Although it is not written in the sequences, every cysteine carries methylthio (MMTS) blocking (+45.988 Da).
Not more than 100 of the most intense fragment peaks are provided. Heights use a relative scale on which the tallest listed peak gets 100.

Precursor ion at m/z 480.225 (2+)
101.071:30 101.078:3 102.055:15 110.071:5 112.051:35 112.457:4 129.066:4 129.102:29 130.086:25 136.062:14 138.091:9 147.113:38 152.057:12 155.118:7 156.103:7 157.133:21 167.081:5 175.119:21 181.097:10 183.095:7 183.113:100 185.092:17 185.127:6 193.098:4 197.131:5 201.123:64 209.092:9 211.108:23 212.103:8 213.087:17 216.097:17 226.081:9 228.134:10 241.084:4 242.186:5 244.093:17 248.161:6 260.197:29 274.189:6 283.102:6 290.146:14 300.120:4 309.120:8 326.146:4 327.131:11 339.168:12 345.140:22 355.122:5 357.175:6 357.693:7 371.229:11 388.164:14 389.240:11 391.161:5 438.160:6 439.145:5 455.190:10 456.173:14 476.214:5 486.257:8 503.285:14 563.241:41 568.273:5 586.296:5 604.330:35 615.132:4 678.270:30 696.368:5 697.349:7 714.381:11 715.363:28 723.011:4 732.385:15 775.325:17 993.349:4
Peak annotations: 102.055 [E immonium], 157.133 [a2], 175.119 [y1], 185.127 [b2], 290.146 [y2], 388.164 [y7++], 476.214 [y4], 563.241 [y5], 678.270 [y6], 775.325 [y7]
Shortlist: {"ALPDSGEDR": "confident, 99%"}
Mods: none
Formula: C38H62N12O17
Intensity explained: 17%
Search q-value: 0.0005
Protein match: Striatin (STRN, O43815)
Protein positions: 271-279
Species: Homo sapiens
Observed mass: 958.435 Da
Order taken from the database: A1-L2, G6-E7

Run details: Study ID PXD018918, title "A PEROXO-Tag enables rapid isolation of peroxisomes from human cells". Species: Homo sapiens. Conditions of this sample: strain: HEK293T; material: whole-cell lysate; extract: none (whole-cell digest); pool: Control-PEROXO and HA-PEROXO cells combined, high pH fractionated. The digesting enzyme was trypsin. Acquired on Q Exactive HF-X.